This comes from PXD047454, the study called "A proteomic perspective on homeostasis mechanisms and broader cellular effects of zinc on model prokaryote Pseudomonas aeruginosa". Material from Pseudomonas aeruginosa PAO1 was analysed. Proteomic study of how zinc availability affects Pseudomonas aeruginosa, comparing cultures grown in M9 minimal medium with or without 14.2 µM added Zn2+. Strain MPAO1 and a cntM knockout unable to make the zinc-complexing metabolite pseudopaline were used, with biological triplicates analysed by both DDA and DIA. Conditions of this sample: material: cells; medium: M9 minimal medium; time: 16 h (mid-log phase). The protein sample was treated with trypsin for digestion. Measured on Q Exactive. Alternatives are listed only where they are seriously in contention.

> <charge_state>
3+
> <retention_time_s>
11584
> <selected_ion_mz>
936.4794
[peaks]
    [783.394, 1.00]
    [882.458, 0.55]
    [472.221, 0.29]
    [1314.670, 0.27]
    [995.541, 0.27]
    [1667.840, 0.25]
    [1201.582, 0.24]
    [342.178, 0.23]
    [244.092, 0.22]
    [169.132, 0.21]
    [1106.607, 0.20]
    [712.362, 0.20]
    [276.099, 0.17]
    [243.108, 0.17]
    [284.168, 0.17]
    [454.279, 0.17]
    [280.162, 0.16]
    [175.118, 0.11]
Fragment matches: 284.168 y2 +HK, 454.279 y4 +LG, 712.362 y6 +EE, 783.394 y7 +A, 882.458 y8 +V, 995.541 y9 +L, 1667.840 y15, 276.099 b3 +MGS, 472.221 b5 +PV, 243.108 internal NQ, 244.092 internal DQ
ID: MGSPVTINQVLDQETAQLVAEELGHK
Reliability: 0.90
Modifications: none | Calculated mass: 2806.4171 Da | Matched intensity: 71% | Observed mass: 2806.416 Da | Order not fixed by the main ion series: M1-S3, P4-V5, T6-L11, D12-Q17, L23-G24, H25-K26